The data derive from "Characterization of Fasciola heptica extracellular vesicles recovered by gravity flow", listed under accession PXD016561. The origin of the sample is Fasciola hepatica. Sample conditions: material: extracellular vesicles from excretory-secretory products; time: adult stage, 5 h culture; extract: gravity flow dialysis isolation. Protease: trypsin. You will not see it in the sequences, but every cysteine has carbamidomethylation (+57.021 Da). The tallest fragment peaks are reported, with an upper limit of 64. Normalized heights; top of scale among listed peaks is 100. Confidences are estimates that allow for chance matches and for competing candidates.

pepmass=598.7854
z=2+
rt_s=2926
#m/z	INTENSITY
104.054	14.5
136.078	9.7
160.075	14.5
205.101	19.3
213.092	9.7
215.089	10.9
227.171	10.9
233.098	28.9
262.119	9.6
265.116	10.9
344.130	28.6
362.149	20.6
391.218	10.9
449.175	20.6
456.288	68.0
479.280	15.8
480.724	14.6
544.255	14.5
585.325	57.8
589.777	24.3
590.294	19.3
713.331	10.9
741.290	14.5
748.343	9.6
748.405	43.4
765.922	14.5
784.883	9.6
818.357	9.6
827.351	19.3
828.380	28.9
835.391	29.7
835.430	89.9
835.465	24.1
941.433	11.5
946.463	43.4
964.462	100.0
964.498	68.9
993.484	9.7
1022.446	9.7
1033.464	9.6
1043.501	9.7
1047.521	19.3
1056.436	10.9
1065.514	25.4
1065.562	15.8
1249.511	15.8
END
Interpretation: MTESYEPLAR
Estimated probability: 0.99
Other contenders: none close
Modified residues: none | Share of listed intensity explained: 58% | Cleavages seen: 7 of 9 | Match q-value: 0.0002 | Protein's organism: Fasciola hepatica
Annotated peaks: 456.29 -> y4; 585.33 -> y5; 748.41 -> y6; 835.43 -> y7; 964.46 -> y8; 1065.51 -> y9; 233.10 -> b2; 449.18 -> b4; 741.29 -> b6; 1022.45 -> b9; 946.46 -> y8-H2O; 1047.52 -> y9-H2O; 215.09 -> b2-H2O; 344.13 -> b3-H2O; 205.10 -> a2; 589.78 -> prec-H2O(2+); 104.05 -> imm M; 136.08 -> imm Y